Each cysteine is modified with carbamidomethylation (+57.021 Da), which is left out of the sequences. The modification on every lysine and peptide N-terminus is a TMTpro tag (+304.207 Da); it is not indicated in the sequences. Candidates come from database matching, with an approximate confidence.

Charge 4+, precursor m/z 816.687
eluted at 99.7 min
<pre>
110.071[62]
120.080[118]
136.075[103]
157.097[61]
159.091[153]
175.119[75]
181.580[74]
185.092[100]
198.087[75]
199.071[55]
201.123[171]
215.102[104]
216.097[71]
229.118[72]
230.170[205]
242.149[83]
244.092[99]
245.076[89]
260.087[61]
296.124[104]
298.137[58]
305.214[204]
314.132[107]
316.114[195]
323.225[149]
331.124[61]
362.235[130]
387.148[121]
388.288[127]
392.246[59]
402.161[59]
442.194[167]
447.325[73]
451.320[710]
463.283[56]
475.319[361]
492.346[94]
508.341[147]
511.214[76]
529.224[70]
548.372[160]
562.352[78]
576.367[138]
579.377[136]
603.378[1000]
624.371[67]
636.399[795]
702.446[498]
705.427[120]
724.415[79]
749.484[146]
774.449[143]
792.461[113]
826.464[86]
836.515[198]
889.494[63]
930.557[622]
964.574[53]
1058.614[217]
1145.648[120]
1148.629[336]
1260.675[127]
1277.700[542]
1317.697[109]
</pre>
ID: GLQVDLQSDGAAAEDIVPSEQSLGQK, 0.99
Mods: only the fixed ones
Calculated monoisotopic mass: 3262.7178 Da
Explained intensity: 73%
Taxon: Mus musculus
Precursor neutral mass: 3262.719 Da
Fragment ions:
451.32,y1
579.38,y2
636.40,y3
749.48,y4
836.52,y5
964.57,y6
1277.70,y9
362.24,b1
475.32,b2
603.38,b3
702.45,b4
930.56,b6
1058.61,b7
1145.65,b8
1260.68,b9
1317.70,b10
562.35,y2-NH3
447.33,a2
157.10,internal-PS-CO
185.09,internal-PS
198.09,internal-QS-H2O
201.12,internal-SL
215.10,internal-VD
216.10,internal-QS
229.12,internal-DL
242.15,internal-LQ
244.09,internal-DGA
245.08,internal-ED
260.09,internal-SDG
296.12,internal-PSE-H2O
314.13,internal-PSE
316.11,internal-AED
331.12,internal-QSD
387.15,internal-AAED
442.19,internal-PSEQ
529.22,internal-PSEQS
305.21,whole tag

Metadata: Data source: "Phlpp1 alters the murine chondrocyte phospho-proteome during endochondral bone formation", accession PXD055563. Organism: Mus musculus. Conditions of this sample: material: chondrocytes; extract: total protein (unenriched); fraction: 08. Protease for the digest: trypsin. Which instrument? Orbitrap Fusion Lumos.